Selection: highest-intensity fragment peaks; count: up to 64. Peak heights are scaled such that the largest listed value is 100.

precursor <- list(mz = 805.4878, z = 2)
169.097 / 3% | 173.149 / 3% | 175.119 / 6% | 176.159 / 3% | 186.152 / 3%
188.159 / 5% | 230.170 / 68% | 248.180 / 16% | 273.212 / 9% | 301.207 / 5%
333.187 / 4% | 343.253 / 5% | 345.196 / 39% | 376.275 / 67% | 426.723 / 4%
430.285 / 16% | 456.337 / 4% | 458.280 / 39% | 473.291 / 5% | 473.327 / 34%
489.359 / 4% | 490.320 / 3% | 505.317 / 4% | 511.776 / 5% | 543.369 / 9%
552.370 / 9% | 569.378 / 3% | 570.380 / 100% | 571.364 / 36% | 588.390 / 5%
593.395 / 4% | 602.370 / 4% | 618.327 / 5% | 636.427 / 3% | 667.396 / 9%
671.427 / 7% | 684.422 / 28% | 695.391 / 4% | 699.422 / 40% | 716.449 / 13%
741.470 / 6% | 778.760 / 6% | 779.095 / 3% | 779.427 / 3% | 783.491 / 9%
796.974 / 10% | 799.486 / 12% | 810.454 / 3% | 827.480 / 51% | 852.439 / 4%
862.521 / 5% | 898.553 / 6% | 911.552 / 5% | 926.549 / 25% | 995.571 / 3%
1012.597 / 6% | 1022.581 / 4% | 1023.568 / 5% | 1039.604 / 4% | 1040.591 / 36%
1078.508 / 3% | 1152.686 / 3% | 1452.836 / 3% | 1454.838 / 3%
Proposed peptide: [TMT6plex]-DLLQQVNPPK[TMT6plex]
Probability correct: 99%
Formula: C67[13C]8H126N16[15N]2O20
Bond coverage: 9 of 9
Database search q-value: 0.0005
Measured neutral mass: 1608.961 Da
Peaks accounted for: y3 (570.380), cleaved tag (230.170), y1 (376.275), b5 (827.480), b4 (699.422), b2 (458.280), b1 (345.196), b7 (1040.591), b3 (571.364), y2 (473.327), y4 (684.422), b6 (926.549), a2 (430.285), a5 (799.486), precursor-NH3²⁺ (796.974), y3-H2O (552.370), y5 (783.491), a3 (543.369), y4-NH3 (667.396), a4 (671.427), a7 (1012.597), a6 (898.553), y6 (911.552), b7-NH3 (1023.568), b7-H2O (1022.581), y7 (1039.604), b5-NH3 (810.454), y8 (1152.686)

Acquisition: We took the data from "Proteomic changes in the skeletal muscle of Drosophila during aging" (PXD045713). The sample material stems from Drosophila melanogaster. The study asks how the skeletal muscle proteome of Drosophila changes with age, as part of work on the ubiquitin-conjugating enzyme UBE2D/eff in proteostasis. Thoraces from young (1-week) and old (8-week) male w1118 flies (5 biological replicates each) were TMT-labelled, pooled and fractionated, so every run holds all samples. Sample conditions: run type: fraction series; strain: w1118; material: thorax (skeletal muscle), male; mixed conditions: age 1 week and 8 weeks; fraction: 2. The proteins had been digested by trypsin. Fragment spectra were generated by HCD and measured on Orbitrap Fusion.